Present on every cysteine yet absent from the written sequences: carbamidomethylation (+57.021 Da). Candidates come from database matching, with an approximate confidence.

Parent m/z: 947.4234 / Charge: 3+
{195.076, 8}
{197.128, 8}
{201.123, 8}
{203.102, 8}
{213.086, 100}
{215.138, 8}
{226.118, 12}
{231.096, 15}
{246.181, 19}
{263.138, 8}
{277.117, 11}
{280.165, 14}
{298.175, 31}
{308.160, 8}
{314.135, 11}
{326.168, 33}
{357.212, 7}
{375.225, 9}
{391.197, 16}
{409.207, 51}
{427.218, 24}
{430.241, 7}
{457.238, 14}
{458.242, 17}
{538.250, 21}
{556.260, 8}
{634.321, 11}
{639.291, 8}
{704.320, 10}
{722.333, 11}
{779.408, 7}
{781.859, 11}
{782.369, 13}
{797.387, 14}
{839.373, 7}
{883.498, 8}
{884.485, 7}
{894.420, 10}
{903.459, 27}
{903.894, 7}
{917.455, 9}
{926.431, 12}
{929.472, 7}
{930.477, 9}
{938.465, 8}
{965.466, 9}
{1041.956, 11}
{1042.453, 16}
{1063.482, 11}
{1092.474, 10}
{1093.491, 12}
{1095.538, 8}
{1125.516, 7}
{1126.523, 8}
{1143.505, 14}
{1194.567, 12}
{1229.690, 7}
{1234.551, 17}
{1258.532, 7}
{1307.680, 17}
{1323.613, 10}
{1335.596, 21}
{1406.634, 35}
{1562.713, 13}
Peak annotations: 246.181 [y2] | 375.225 [y3] | 634.321 [y5] | 797.387 [y6] | 926.431 [y7] | 1063.482 [y8] | 1234.551 [y10] | 1335.596 [y11] | 1406.634 [y12] | 1562.713 [y14] | 781.859 [y14²⁺] | 839.373 [y15²⁺] | 903.894 [y16²⁺] | 1041.956 [y18²⁺] | 1092.474 [y19²⁺] | 213.086 [b2] | 326.168 [b3] | 427.218 [b4] | 556.260 [b5] | 357.212 [y3-H2O] | 195.076 [b2-H2O] | 308.160 [b3-H2O] | 409.207 [b4-H2O] | 538.250 [b5-H2O] | 639.291 [b6-H2O] | 298.175 [a3] | 197.128 [internal LT-H2O] | 203.102 [internal TT] | 215.138 [internal LT] | 231.096 [internal TE] | 277.117 [internal FE] | 1042.453 [y18²⁺ 13C]
Candidate sequences:
1. [Delta:H(2)C(2)]-EGLTETTFEEDGVATGNHEYCVEVK (prob. 0.90)
Calculated mass: 2839.2494 Da
Precursor mass error: -0.4 ppm
Share of listed intensity explained: 63%
Backbone bonds with an ion: 18 of 24
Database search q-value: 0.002

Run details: The protease here was trypsin. Tandem mass spectra were obtained on Q Exactive Plus by means of HCD fragmentation.